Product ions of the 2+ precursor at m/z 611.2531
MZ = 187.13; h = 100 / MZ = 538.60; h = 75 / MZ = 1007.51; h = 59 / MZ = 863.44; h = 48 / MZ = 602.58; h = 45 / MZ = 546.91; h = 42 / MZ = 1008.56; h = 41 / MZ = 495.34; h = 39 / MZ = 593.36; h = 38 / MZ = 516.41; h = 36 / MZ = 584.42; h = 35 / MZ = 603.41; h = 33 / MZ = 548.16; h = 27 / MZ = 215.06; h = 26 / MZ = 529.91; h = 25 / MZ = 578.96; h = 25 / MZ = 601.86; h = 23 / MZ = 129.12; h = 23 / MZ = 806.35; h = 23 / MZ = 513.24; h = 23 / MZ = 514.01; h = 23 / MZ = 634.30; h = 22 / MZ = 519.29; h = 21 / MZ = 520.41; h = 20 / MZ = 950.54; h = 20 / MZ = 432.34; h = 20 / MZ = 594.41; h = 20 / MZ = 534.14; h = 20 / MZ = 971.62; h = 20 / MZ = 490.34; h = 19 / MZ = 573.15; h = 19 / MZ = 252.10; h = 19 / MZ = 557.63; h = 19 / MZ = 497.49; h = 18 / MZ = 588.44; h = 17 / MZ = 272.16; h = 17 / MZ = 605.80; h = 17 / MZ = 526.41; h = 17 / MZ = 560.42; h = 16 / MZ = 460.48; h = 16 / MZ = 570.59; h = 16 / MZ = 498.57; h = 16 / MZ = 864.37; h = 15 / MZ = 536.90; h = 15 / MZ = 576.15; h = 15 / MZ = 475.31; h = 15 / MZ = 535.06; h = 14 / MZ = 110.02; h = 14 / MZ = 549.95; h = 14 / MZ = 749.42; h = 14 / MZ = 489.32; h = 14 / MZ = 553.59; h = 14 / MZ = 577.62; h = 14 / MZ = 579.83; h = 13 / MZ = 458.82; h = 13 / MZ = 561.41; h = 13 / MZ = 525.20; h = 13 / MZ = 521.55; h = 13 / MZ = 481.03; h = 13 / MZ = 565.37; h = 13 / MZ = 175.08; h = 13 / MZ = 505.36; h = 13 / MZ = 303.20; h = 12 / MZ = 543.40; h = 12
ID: DVGSGGDDSEGAR 99%
Formula: C45H72N16O24
Error: +0.9 ppm
Explained intensity: 34%
Bond coverage: 10 of 12
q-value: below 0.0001
Protein: Dense granule protein 5 (GRA5, Q07828)
Organism: Toxoplasma gondii
Measured neutral mass: 1220.492 Da
Residues whose order the peaks leave open: D1-V2, G11-A12
Ions assigned:
* 175.08 = y1
* 303.20 = y3
* 432.34 = y4
* 519.29 = y5
* 634.30 = y6
* 749.42 = y7
* 806.35 = y8
* 863.44 = y9
* 950.54 = y10
* 1007.51 = y11
* 215.06 = b2
* 272.16 = b3
* 588.44 = b7
* 187.13 = a2
* 602.58 = p-H2O++
* 864.37 = y9 13C
* 1008.56 = y11 13C

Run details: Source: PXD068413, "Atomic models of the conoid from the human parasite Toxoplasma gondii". organism=Toxoplasma gondii. The protease here was trypsin. Note that the instrument was Orbitrap Eclipse. Expect fragment mass errors of up to 0.5 m/z.